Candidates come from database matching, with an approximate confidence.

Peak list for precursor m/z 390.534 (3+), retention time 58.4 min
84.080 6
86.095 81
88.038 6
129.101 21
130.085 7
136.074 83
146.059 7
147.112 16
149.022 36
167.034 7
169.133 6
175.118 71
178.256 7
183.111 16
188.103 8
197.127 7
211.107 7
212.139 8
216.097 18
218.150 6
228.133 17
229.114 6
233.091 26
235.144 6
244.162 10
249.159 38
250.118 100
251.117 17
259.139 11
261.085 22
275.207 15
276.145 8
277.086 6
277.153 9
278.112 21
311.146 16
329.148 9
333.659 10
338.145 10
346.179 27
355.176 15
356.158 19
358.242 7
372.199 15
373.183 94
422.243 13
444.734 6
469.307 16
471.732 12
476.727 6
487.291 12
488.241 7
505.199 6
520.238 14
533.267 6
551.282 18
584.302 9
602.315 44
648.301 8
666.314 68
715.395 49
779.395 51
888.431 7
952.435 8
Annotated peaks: 84.08 is imm. K-NH3, 86.10 is imm. L/I, 88.04 is imm. D, 129.10 is y1-H2O, 130.09 is y1-NH3, 136.07 is imm. Y, 147.11 is y1, 211.11 is b2-NH3, 228.13 is b2, 249.16 is internal YL-CO, 250.12 is internal NY-CO, 275.21 is y2, 276.15 is y4 2+, 277.09 is internal EM[+15.9949], 277.15 is internal YL, 278.11 is internal NY, 333.66 is y5 2+, 358.24 is y3-CH4SO, 373.18 is b3-H2O, 422.24 is y3, 471.73 is y7 2+, 520.24 is y8-NH3 2+, 533.27 is y4-H2O, 551.28 is y4, 602.32 is y5-CH4SO, 648.30 is y5-H2O, 666.31 is y5, 715.40 is y6-CH4SO, 779.40 is y6
Sequence: INYLDEM[+15.9949]KK - almost certain
PTMs: oxidation on M7
Chemical formula: C51H84N12O17S
Theoretical neutral mass: 1168.5798 Da

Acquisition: Conditions of this sample: organism: Saccharomyces cerevisiae. The protein sample was treated with trypsin for digestion. Tandem mass spectra were obtained by HCD.